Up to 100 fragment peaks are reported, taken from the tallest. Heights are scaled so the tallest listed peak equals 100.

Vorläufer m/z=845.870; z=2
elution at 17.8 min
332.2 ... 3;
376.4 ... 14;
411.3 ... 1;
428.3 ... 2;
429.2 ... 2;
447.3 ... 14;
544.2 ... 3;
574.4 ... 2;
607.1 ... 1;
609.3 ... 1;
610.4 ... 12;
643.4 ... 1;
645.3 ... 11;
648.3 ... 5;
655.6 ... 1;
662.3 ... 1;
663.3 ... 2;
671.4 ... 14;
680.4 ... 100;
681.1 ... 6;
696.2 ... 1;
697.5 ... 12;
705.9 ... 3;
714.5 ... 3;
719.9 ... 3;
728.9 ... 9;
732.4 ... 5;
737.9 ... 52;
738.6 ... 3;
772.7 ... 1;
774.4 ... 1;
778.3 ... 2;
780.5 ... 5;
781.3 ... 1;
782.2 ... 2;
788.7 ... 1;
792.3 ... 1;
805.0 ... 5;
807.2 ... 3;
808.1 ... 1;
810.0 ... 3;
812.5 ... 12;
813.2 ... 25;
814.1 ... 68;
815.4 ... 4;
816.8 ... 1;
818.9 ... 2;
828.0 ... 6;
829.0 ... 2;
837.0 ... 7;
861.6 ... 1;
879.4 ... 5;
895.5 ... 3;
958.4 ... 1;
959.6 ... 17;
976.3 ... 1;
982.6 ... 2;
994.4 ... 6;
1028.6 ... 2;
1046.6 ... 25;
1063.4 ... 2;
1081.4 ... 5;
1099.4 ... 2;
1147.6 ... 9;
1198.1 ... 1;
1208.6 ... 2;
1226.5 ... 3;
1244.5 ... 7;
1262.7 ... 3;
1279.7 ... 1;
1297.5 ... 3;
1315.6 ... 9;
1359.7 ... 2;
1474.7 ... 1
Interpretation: SEDPDTSM(ox)DSYAK(tmt) 99%
Chemical formula: C66[13C]4H108N15[15N]O30S
Explained intensity: 66%
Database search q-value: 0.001
Neutral mass: 1689.725 Da
Assigned peaks: 376.4 y1, 447.3 y2, 610.4 y3, 697.5 y4, 812.5 y5, 959.6 y6, 1046.6 y7, 1147.6 y8, 574.4 y8++, 1262.7 y9, 1359.7 y10, 680.4 y10++, 737.9 y11++, 332.2 b3, 544.2 b5, 645.3 b6, 732.4 b7, 879.4 b8, 994.4 b9, 1081.4 b10, 1244.5 b11, 1315.6 b12, 671.4 y10-H2O++, 728.9 y11-H2O++, 714.5 b7-H2O, 1226.5 b11-H2O, 1297.5 b12-H2O, 837.0 precursor-H2O++

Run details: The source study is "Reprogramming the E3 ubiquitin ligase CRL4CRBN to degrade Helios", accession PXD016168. Source species: Homo sapiens. Recorded for this sample: run type: fraction series; strain: Jurkat; material: cells; health: T-cell acute lymphoblastic leukemia cell line; time: 4 hours; tmt channels: vehicle (DMSO) x3, ALV1 1 µM, ALV2 1 µM; fraction: 13. Enzymatic digestion was performed using trypsin. Instrument = Orbitrap Fusion Lumos; fragmentation = CID. Fragment tolerance: 0.5 m/z.